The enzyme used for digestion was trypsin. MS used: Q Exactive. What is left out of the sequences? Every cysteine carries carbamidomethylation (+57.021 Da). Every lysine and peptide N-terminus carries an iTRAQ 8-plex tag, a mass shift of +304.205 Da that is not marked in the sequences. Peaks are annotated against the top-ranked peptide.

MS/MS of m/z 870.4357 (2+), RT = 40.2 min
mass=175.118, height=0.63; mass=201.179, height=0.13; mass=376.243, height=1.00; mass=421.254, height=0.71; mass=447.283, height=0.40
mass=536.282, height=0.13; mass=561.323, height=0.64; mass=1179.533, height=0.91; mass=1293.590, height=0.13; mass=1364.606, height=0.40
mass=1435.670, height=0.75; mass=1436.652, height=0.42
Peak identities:
- y1, 175.12
- b1, 376.24
- y3, 421.25
- b2, 447.28
- y4, 536.28
- b3, 561.32
- y10, 1179.53
- y11, 1293.59
- y12, 1364.61
Ranking:
1. AANPGCSLEDFVR 99%
Error: -2.7 ppm
Bonds covered: 6 of 12
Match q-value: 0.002
Precursor neutral mass: 1738.857 Da